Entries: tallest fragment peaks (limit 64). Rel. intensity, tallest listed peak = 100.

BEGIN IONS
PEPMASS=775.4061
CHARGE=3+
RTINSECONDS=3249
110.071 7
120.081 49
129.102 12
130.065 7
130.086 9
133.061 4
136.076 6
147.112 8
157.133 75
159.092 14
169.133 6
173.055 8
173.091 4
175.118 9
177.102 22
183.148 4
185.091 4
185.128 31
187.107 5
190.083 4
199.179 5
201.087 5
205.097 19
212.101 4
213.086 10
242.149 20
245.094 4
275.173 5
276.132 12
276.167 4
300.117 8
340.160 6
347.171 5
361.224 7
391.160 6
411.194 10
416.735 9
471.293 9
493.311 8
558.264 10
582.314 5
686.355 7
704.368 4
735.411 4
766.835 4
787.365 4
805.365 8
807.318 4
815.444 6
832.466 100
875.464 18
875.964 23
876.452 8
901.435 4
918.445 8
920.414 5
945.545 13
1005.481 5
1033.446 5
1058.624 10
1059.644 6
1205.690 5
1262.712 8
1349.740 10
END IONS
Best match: AIGFADPDSTSGFLIPNQAFKK
Confidence in the match: confident
Formula: C107H162N26O32
Precursor mass error: +5.0 ppm
Bonds covered: 13 of 21
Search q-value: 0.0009
Neutral mass: 2323.196 Da
Fragment assignments:
ion	m/z
y1+	147.11
y4+	493.31
y6+	735.41
y7+	832.47
y7++	416.74
y8+	945.55
y9+	1058.62
y10+	1205.69
y11+	1262.71
y12+	1349.74
y16++	875.46
b2+	185.13
b3+	242.15
b8+	787.37
y1-H2O+	129.10
y1-NH3+	130.09
y7-NH3+	815.44
a2+	157.13
int. GF-CO	177.10
int. DP-CO	185.09
int. GF	205.10
int. PN	212.10
int. DP	213.09
int. GFA	276.13
int. FK	276.17
int. PDS	300.12
int. PNQ	340.16
int. QAF	347.17
int. GFAD	391.16
int. PNQA	411.19
int. FLIP	471.29
int. PNQAF	558.26
int. PNQAFK	686.36
imm(F)	120.08
y16++ iso1	875.96

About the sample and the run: Proteins were proteolysed with trypsin. Spectra were acquired by HCD fragmentation; the instrument was Q Exactive.